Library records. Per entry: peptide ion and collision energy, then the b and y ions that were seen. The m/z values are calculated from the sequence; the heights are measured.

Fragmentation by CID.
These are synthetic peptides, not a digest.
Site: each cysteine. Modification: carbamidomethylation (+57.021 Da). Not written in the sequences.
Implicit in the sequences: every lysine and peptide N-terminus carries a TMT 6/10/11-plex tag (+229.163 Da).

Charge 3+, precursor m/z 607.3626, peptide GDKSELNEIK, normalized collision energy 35
(188.6415 10) [y1 2+]
(287.1917 20) [b1]
(366.7263 20) [y4 2+]
(376.2757 380) [y1]
(380.2419 80) [b3 2+]
(402.2186 450) [b2]
(423.2683 80) [y5 2+]
(488.2792 999) [b5 2+]
(489.3598 569) [y2]
(531.3057 110) [y7 2+]
(544.8212 400) [b6 2+]
(618.4024 140) [y3]
(666.3640 969) [b8 2+]
(709.9346 879) [y8 2+]
(722.9060 350) [b9 2+]
(732.4453 360) [y4]
(759.4765 30) [b3]
(767.4481 60) [y9 2+]
(845.5294 250) [y5]
(846.5085 190) [b4]
(974.5720 20) [y6]
(975.5511 60) [b5]
(1061.6040 40) [y7]
(1088.6353 20) [b6]
(1331.7207 20) [b8]

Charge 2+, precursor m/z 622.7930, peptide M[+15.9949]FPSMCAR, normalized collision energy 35
(175.1190 30) [y1]
(246.1561 30) [y2]
(269.1172 60) [y4 2+]
(361.1596 80) [y6 2+]
(377.2056 490) [b1]
(406.1867 629) [y3]
(434.6938 170) [y7 2+]
(524.2740 649) [b2]
(537.2272 210) [y4]
(708.3588 240) [b4]
(721.3120 999) [y6]
(839.3993 270) [b5]
(868.3804 989) [y7]
(999.4299 180) [b6]
(1070.4670 310) [b7]

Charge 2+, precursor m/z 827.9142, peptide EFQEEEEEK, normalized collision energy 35
(359.2128 370) [b1]
(376.2757 390) [y1]
(505.3183 390) [y2]
(506.2812 330) [b2]
(634.3398 839) [b3]
(763.3824 999) [b4]
(892.4461 859) [y5]
(1021.4887 769) [y6]
(1149.5472 220) [y7]
(1150.5101 470) [b7]
(1279.5527 440) [b8]
(1296.6157 549) [y8]

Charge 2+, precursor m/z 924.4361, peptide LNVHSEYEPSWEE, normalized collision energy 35
(343.2543 10) [b1]
(455.2532 20) [b6 2+]
(457.2972 20) [b2]
(463.1823 40) [y3]
(536.7849 30) [b7 2+]
(556.3656 40) [b3]
(601.3062 150) [b8 2+]
(646.7570 10) [y10 2+]
(647.2672 460) [y5]
(649.8326 80) [b9 2+]
(693.4245 190) [b4]
(776.3098 60) [y6]
(780.4565 50) [b5]
(786.3882 70) [b11 2+]
(850.9095 340) [b12 2+]
(909.4991 100) [b6]
(1072.5625 170) [b7]
(1155.4476 30) [y9]
(1201.6051 999) [b8]
(1292.5066 30) [y10]
(1385.6898 30) [b10]
(1505.6179 10) [y12]
(1571.7692 10) [b11]

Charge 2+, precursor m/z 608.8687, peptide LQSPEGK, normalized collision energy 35
(330.1999 30) [y4 2+]
(343.2543 470) [b1]
(376.2757 110) [y1]
(433.2972 629) [y2]
(471.3128 589) [b2]
(558.3448 619) [b3]
(562.3398 100) [y3]
(655.3976 10) [b4]
(659.3926 999) [y4]
(746.4246 649) [y5]
(784.4402 390) [b5]
(841.4617 60) [b6]
(874.4832 300) [y6]

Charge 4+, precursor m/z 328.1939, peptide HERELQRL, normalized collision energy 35
(132.1019 28) [y1]
(184.1182 527) [b1 2+]
(218.1291 55) [b3 3+]
(248.6395 55) [b2 2+]
(261.1433 194) [b4 3+]
(272.1680 55) [y6 3+]
(288.2030 194) [y2]
(298.8380 139) [b5 3+]
(341.5242 28) [b6 3+]
(367.2291 139) [b1]
(391.2113 222) [b4 2+]
(393.5579 472) [b7 3+]
(407.7483 278) [y6 2+]
(416.2616 222) [y3]
(447.7534 139) [b5 2+]
(472.2696 999) [y7 2+]
(511.7827 28) [b6 2+]
(529.3456 28) [y4]